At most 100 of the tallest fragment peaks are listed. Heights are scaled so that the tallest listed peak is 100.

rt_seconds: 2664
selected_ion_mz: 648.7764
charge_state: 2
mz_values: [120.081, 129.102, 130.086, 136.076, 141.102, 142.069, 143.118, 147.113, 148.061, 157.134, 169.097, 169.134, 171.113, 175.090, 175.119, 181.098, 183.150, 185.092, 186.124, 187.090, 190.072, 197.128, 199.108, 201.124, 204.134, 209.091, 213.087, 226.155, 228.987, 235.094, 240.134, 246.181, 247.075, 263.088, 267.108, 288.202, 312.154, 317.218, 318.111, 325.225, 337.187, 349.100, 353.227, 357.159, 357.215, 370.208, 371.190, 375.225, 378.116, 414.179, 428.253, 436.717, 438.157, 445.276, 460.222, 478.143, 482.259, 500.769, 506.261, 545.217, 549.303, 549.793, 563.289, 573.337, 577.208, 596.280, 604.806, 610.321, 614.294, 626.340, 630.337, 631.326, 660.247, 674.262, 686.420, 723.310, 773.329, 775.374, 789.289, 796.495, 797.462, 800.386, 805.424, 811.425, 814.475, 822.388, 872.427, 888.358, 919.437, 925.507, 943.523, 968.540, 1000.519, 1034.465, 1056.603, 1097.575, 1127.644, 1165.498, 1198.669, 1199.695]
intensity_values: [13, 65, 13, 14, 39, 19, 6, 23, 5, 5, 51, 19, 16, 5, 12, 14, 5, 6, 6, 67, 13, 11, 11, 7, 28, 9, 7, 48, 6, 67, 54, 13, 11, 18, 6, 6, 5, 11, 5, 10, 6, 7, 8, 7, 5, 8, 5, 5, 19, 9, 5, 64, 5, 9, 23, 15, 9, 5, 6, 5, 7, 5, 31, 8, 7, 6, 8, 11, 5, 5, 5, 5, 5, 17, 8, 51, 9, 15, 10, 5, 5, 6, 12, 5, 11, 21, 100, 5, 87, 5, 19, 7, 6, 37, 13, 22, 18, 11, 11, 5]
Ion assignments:
y1 147.11
y2 246.18
y3 375.23
y4 506.26
y5 563.29
y6 723.31
y7 822.39
y8 919.44
y8++ 460.22
y9 1034.47
y10 1165.50
b2 263.09
b3 378.12
y1-H2O 129.10
y1-NH3 130.09
y3-H2O 357.22
a2 235.09
internal DPV 312.15
internal GME 318.11
internal C[Carbamidomethyl]GM 349.10
internal PVC[Carbamidomethyl] 357.16
internal PVC[Carbamidomethyl]G 414.18
internal C[Carbamidomethyl]GME 478.14
internal PVC[Carbamidomethyl]GME 674.26
Candidates, best first:
- MMDPVC[Carbamidomethyl]GMEVK (confidence 99%)
PTMs: carbamidomethylation on C6; Molecular formula: C52H89N13O17S4; Theoretical neutral mass: 1295.5382 Da; Precursor error: +0.0 ppm; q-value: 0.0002; Order not shown by the fragments: none

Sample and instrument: Experimental condition: organism: Metallosphaera javensis; material: whole cells; treatment: none (host monoculture). Protein cleavage by trypsin. Precursors were fragmented using HCD; instrument: Orbitrap Exploris 480.